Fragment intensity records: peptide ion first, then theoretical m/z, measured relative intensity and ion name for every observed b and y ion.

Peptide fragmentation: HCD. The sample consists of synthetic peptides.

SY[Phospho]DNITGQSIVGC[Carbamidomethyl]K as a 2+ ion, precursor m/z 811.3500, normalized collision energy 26
949.477 -> I=1.00 = y9
848.429 -> I=0.50 = y8
673.223 -> I=0.37 = b5
364.165 -> I=0.35 = y3
560.139 -> I=0.34 = b4
463.233 -> I=0.24 = y4
663.349 -> I=0.23 = y6
446.096 -> I=0.17 = b3
331.069 -> I=0.16 = b2
1062.561 -> I=0.13 = y10
1291.631 -> I=0.10 = y12
774.271 -> I=0.07 = b6
1176.604 -> I=0.07 = y11
147.113 -> I=0.06 = y1
307.143 -> I=0.06 = y2
791.408 -> I=0.04 = y7
959.351 -> I=0.03 = b8
576.317 -> I=0.02 = y5

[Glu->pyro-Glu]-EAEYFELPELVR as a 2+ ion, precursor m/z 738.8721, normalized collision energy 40
613.367 -> I=1.00 = y5
855.493 -> I=0.55 = y7
726.451 -> I=0.54 = y6
1002.562 -> I=0.38 = y8
312.119 -> I=0.34 = b3
175.119 -> I=0.28 = y1
475.182 -> I=0.27 = b4
387.271 -> I=0.18 = y3
183.076 -> I=0.14 = b2
274.187 -> I=0.07 = y2
516.314 -> I=0.04 = y4
622.251 -> I=0.03 = b5
1165.625 -> I=0.03 = y9

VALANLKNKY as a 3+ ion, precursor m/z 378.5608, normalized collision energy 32
850.478 -> I=1.00 = y7
552.314 -> I=0.87 = y4
425.743 -> I=0.72 = y7 2+
424.219 -> I=0.66 = y3
779.441 -> I=0.59 = y6
171.113 -> I=0.52 = b2
182.081 -> I=0.52 = y1
665.398 -> I=0.51 = y5
310.176 -> I=0.39 = y2
390.224 -> I=0.37 = y6 2+
482.285 -> I=0.35 = y8 2+
517.803 -> I=0.17 = y9 2+
333.203 -> I=0.04 = y5 2+

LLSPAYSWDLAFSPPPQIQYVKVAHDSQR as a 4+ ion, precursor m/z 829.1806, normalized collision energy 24
931.997 -> I=1.00 = y16 2+
621.667 -> I=0.66 = y16 3+
975.513 -> I=0.36 = y17 2+
883.471 -> I=0.28 = y15 2+
1049.047 -> I=0.22 = y18 2+
227.175 -> I=0.12 = b2
834.944 -> I=0.11 = y14 2+
650.678 -> I=0.10 = y17 3+
1217.620 -> I=0.09 = b11
314.207 -> I=0.08 = b3
589.316 -> I=0.08 = y15 3+
645.361 -> I=0.08 = b6
1084.566 -> I=0.08 = y19 2+
1029.849 -> I=0.07 = y27 3+
1033.499 -> I=0.07 = b9
1000.838 -> I=0.06 = y26 3+
1146.583 -> I=0.04 = b10
175.119 -> I=0.02 = y1
390.210 -> I=0.02 = y3
482.297 -> I=0.02 = b5
699.701 -> I=0.02 = y18 3+
812.401 -> I=0.02 = y7
1141.108 -> I=0.02 = y20 2+
1198.621 -> I=0.02 = y21 2+
1451.721 -> I=0.02 = b13
556.965 -> I=0.01 = y14 3+
642.295 -> I=0.01 = y5
732.393 -> I=0.01 = b7

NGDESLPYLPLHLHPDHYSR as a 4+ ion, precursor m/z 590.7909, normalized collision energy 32
686.349 -> I=1.00 = y11 2+
582.302 -> I=0.41 = y14 3+
872.950 -> I=0.39 = y14 2+
774.353 -> I=0.30 = y6
742.891 -> I=0.25 = y12 2+
562.273 -> I=0.17 = y4
824.423 -> I=0.16 = y13 2+
911.412 -> I=0.16 = y7
581.281 -> I=0.15 = y9 2+
172.072 -> I=0.12 = b2
457.902 -> I=0.11 = y11 3+
387.680 -> I=0.10 = y6 2+
287.099 -> I=0.07 = b3
1024.496 -> I=0.07 = y8
637.823 -> I=0.06 = y10 2+
456.210 -> I=0.05 = y7 2+
495.597 -> I=0.04 = y12 3+
616.257 -> I=0.04 = b6
416.141 -> I=0.03 = b4
425.214 -> I=0.03 = y3
503.173 -> I=0.03 = b5
713.310 -> I=0.03 = b7
1371.692 -> I=0.03 = y11
175.119 -> I=0.02 = y1
281.640 -> I=0.02 = y4 2+
512.752 -> I=0.02 = y8 2+
619.997 -> I=0.02 = y15 3+
876.373 -> I=0.02 = b8
1161.555 -> I=0.02 = y9
387.856 -> I=0.01 = y9 3+

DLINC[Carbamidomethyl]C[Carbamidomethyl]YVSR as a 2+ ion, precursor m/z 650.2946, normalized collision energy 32
958.387 -> I=1.00 = y7
229.118 -> I=0.44 = b2
844.344 -> I=0.39 = y6
684.313 -> I=0.24 = y5
1071.471 -> I=0.24 = y8
262.151 -> I=0.17 = y2
524.283 -> I=0.13 = y4
361.219 -> I=0.11 = y3
175.119 -> I=0.08 = y1
342.202 -> I=0.05 = b3
422.676 -> I=0.05 = y6 2+
479.697 -> I=0.04 = y7 2+
456.245 -> I=0.02 = b4
616.276 -> I=0.01 = b5

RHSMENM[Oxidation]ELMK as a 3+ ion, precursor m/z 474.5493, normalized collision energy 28
147.113 -> I=1.00 = y1
381.199 -> I=0.89 = b3
321.145 -> I=0.72 = b5 2+
516.205 -> I=0.68 = b8 2+
781.358 -> I=0.50 = y6
910.401 -> I=0.48 = y7
294.167 -> I=0.46 = b2
378.166 -> I=0.45 = b6 2+
278.153 -> I=0.41 = y2
512.240 -> I=0.39 = b4
667.315 -> I=0.39 = y5
520.280 -> I=0.38 = y4
451.684 -> I=0.37 = b7 2+
641.282 -> I=0.37 = b5
572.747 -> I=0.33 = b9 2+
191.103 -> I=0.30 = b3 2+
755.325 -> I=0.26 = b6
256.624 -> I=0.22 = b4 2+
391.237 -> I=0.22 = y3
147.587 -> I=0.18 = b2 2+
564.740 -> I=0.16 = y9 2+
1031.403 -> I=0.13 = b8

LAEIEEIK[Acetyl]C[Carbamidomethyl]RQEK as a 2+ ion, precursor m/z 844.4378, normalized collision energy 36
185.128 -> I=1.00 = b2
314.171 -> I=0.96 = b3
1261.620 -> I=0.84 = y9
1132.578 -> I=0.66 = y8
890.451 -> I=0.65 = y6
1003.535 -> I=0.36 = y7
720.346 -> I=0.26 = y5
1374.705 -> I=0.25 = y10
147.113 -> I=0.12 = y1
787.896 -> I=0.08 = y12 2+
560.315 -> I=0.07 = y4
1503.747 -> I=0.07 = y11

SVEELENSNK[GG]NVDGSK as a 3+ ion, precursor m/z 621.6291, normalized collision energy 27
838.890 -> I=1.00 = y14 2+
187.108 -> I=0.75 = b2
709.847 -> I=0.45 = y12 2+
619.305 -> I=0.33 = y6
406.193 -> I=0.32 = y4
291.166 -> I=0.30 = y3
774.368 -> I=0.27 = y13 2+
653.305 -> I=0.23 = y11 2+
588.784 -> I=0.22 = y10 2+
1176.560 -> I=0.18 = y10
505.262 -> I=0.14 = y5
1062.517 -> I=0.14 = y9
316.150 -> I=0.13 = b3
861.442 -> I=0.11 = y7
531.762 -> I=0.10 = y9 2+
445.193 -> I=0.09 = b4
975.485 -> I=0.09 = y8
1305.603 -> I=0.08 = y11
147.113 -> I=0.07 = y1
234.145 -> I=0.05 = y2
488.246 -> I=0.05 = y8 2+
431.225 -> I=0.04 = y7 2+
558.277 -> I=0.04 = b5
801.362 -> I=0.03 = b7
687.320 -> I=0.02 = b6
888.424 -> I=0.02 = y15 2+
1418.687 -> I=0.02 = y12

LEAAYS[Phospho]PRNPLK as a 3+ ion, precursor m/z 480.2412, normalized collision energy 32
147.113 -> I=1.00 = y1
243.134 -> I=0.72 = b2
724.446 -> I=0.40 = y6
362.727 -> I=0.25 = y6 2+
357.250 -> I=0.19 = y3
598.795 -> I=0.17 = y10 2+
260.197 -> I=0.13 = y2
314.171 -> I=0.09 = b3

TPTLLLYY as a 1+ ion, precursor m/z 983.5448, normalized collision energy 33
526.324 -> I=1.00 = b5
413.239 -> I=0.84 = b4
639.408 -> I=0.38 = b6
199.108 -> I=0.35 = b2
300.155 -> I=0.34 = b3
345.145 -> I=0.15 = y2

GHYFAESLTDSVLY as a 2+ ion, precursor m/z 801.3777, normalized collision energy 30
295.165 -> I=1.00 = y2
905.415 -> I=0.54 = b8
1208.522 -> I=0.48 = b11
182.081 -> I=0.41 = y1
705.299 -> I=0.37 = b6
604.765 -> I=0.36 = b11 2+
503.735 -> I=0.35 = b9 2+
792.331 -> I=0.33 = b7
1307.590 -> I=0.31 = b12
358.151 -> I=0.25 = b3
1006.463 -> I=0.24 = b9
1121.490 -> I=0.19 = b10
576.257 -> I=0.16 = b5
505.219 -> I=0.14 = b4
195.088 -> I=0.12 = b2
561.249 -> I=0.11 = b10 2+
453.211 -> I=0.10 = b8 2+